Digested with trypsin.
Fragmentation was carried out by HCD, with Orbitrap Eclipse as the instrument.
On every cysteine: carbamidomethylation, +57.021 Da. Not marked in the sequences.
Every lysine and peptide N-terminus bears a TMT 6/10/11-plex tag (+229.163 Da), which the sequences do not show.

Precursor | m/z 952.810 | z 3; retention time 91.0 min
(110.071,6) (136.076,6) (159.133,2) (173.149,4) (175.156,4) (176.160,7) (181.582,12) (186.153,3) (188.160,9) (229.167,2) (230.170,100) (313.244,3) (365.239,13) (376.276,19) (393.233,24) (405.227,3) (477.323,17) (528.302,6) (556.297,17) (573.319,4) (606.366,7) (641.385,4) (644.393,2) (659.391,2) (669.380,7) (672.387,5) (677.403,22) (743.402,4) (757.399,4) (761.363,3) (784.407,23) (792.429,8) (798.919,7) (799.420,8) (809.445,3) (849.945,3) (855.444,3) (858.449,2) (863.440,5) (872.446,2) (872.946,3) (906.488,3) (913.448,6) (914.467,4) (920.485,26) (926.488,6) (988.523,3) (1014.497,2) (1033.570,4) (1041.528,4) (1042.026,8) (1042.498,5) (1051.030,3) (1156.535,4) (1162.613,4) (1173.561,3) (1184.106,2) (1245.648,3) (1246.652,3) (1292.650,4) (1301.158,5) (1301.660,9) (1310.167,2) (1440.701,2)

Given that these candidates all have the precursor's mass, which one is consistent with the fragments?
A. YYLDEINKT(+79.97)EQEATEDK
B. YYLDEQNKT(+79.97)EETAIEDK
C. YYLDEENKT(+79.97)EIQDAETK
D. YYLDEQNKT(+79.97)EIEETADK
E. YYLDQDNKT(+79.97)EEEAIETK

C

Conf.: very high
Peak identities: 230.17: intact tag, 920.49: y6, 393.23: b1, 784.41: b4, 677.40: y4, 376.28: y1, 477.32: y2, 556.30: b2, 365.24: a1, 1042.03: b13-H3PO4++ isotope, 792.43: y5, 799.42: b9-H3PO4++ isotope, 798.92: b9-H3PO4++, 606.37: y3, 669.38: b3, 913.45: b5, 136.08: Imm-Y, 528.30: a2, 1042.50: b6, 863.44: b10-H3PO4++, 1033.57: y7, 757.40: b8++, 1041.53: b13-H3PO4++, 1156.54: b7, 1162.61: y8, 641.39: a3, 1246.65: y9-H3PO4 isotope, 1245.65: y9-H3PO4, 659.39: y4-H2O, 1014.50: a6